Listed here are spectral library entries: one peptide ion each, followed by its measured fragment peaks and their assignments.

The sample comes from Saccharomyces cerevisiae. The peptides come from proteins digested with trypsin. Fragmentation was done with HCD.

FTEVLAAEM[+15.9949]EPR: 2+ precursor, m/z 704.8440
110.072 100
120.081 75 imm(F)
129.103 61
136.076 38
147.114 22
175.120 32 y1
176.108 27
215.141 21
221.131 44 a2
226.157 18
231.114 51 b2-H2O
244.165 18
249.125 42 b2
272.171 18 y2
330.169 21 internal TEV
338.187 21
360.157 39 b3-H2O
378.166 36 b3
476.515 16
487.742 27
488.248 30
490.332 15
545.315 31
548.259 22 y4
647.394 38
676.362 47
684.345 25
686.346 27
739.487 59
748.325 37 y6
755.377 53 y7-CH4SO
819.371 95 y7
868.456 62 y8-CH4SO
932.458 71 y8
1011.517 17
1096.615 47
1097.652 30
1111.517 18
1139.535 20
Confidence: confident, 99%

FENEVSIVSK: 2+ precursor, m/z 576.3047
102.055 9 imm(E)
110.072 5
120.081 100 imm(F)
129.103 14 y1-H2O
136.076 15
147.113 8 y1
149.046 4
175.120 5
186.092 6
221.085 8
226.084 4 internal EN-H2O
234.146 16 y2
244.094 11 internal EN
249.125 43 a2
249.160 4
258.146 6
274.189 18
277.120 18 b2
281.052 4
285.011 5
299.062 4
333.215 13 y3
343.163 6 internal NEV
355.072 24
391.163 4 b3
412.189 6
446.300 4 y4
486.271 6
525.269 7
533.332 19 y5
600.311 9
632.400 12 y6
718.393 6
721.321 6
731.352 13
761.443 7 y7
875.485 24 y8
894.418 19
906.471 4
1004.528 7 y9
Confidence: confident, 99%

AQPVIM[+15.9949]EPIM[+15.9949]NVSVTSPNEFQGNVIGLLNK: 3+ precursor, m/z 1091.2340
129.103 20 y1-H2O
147.114 21 y1
169.135 31 internal PV-CO
183.078 25 b2-NH3
197.130 20 internal PV
200.104 73 b2
212.105 22 internal PN
261.157 46 y2
310.214 25 internal PVI
341.149 22 internal PNE
374.244 46 y3
396.227 25 b4
457.248 20 internal PVIM[+15.9949]
509.307 34 b5
529.255 19
544.350 100 y5
571.291 24 internal PIM[+15.9949]NV
578.794 28
586.292 45 internal PVIM[+15.9949]E
656.346 30 b6
657.441 43 y6
771.921 49 y14(2+)
785.387 39 b7
791.438 22
796.443 23
798.474 25
927.573 59 y9
943.475 24
995.527 18 b9
1055.634 37 y10
1057.530 21
1156.584 27
1202.707 34 y11
1203.695 19
1259.690 26
1384.740 22
1445.802 20 y13
1542.837 68 y14
1629.887 21 y15
1668.890 26
Confidence: confident, 99%